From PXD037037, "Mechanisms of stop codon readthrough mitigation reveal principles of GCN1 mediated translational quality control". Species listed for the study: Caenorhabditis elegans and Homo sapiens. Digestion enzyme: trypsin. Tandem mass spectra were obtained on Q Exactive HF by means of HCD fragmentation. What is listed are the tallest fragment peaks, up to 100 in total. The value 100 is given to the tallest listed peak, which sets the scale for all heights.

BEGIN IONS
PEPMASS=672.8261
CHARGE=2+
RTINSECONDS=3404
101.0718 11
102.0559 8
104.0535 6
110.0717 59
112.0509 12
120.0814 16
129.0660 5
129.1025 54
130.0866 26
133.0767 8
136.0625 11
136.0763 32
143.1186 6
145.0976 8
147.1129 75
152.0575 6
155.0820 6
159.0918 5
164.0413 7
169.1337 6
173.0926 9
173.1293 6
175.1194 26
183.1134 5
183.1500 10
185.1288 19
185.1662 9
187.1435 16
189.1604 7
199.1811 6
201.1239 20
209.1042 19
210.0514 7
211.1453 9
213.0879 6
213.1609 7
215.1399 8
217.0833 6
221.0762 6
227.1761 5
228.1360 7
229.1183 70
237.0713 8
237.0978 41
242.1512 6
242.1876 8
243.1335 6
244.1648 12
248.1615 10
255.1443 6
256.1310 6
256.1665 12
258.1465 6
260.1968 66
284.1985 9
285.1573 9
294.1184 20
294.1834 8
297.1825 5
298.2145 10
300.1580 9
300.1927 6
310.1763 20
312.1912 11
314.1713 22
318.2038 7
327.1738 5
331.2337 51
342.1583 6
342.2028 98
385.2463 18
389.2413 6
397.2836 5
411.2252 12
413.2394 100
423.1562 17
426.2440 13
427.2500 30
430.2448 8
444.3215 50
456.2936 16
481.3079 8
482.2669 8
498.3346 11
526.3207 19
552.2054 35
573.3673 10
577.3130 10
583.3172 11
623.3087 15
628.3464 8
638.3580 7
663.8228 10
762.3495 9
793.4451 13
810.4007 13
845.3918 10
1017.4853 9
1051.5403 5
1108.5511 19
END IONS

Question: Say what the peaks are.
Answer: {"147.1129": "y1", "310.1763": "y2", "411.2252": "y3", "482.2669": "y4", "583.3172": "y5", "793.4451": "y7", "1051.5403": "y9", "1108.5511": "y10", "623.3087": "y11²⁺", "237.0978": "b2", "294.1184": "b3", "423.1562": "b4", "552.2054": "b5", "762.3495": "b7", "129.1025": "y1-H2O", "130.0866": "y1-NH3", "845.3918": "b8-H2O", "209.1042": "a2", "663.8228": "precursor-H2O²⁺", "294.1834": "PLT-H2O internal", "312.1912": "PLT internal", "102.0559": "immonium E", "110.0717": "immonium H", "136.0763": "immonium Y"}

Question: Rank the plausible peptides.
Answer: (+42.01)-GHGEEPLTATYK [0.99]